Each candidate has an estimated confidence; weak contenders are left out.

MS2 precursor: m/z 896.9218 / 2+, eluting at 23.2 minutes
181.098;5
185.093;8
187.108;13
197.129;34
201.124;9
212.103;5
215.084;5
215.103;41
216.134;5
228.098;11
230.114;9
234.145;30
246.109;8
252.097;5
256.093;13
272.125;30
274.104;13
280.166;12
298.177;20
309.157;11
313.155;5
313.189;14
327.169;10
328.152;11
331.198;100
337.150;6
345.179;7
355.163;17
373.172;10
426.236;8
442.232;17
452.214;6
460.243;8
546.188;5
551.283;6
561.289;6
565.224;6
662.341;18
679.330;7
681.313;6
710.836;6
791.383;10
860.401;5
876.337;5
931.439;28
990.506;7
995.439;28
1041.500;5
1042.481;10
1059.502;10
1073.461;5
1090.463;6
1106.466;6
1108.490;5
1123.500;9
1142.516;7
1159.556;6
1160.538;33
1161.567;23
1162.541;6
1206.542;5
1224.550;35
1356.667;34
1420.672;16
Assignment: VDGTPVTQGM(ox)ETTQ(deam)PSK (confident)
Calculated monoisotopic mass: 1791.8197 Da | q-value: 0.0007 | Measured neutral mass: 1791.829 Da | Residues whose order the peaks leave open: V1-D2, P5-V6, G9-M10, S16-K17
Identified fragments:
- 234.145: y2
- 331.198: y3
- 460.243: y4
- 561.289: y5
- 662.341: y6
- 791.383: y7
- 995.439: y9
- 1123.500: y10
- 1224.550: y11
- 1420.672: y13
- 710.836: y13 2+
- 215.103: b2
- 272.125: b3
- 373.172: b4
- 216.134: y2-H2O
- 313.189: y3-H2O
- 442.232: y4-H2O
- 931.439: y9-CH4SO
- 1059.502: y10-CH4SO
- 1106.466: y10-NH3
- 1206.542: y11-H2O
- 1356.667: y13-CH4SO
- 355.163: b4-H2O
- 452.214: b5-H2O
- 551.283: b6-H2O
- 187.108: a2
- 345.179: a4
- 185.093: internal-PS
- 197.129: internal-PV
- 201.124: internal-VT
- 212.103: internal-TQ-H2O
- 230.114: internal-TQ
- 256.093: internal-DGT-H2O
- 274.104: internal-DGT
- 280.166: internal-TPV-H2O
- 298.177: internal-TPV
- 328.152: internal-TQ(deam)P
- 426.236: internal-PVTQ

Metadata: Enzyme used for proteolysis: trypsin. Spectra were acquired by HCD fragmentation; the instrument was Q Exactive.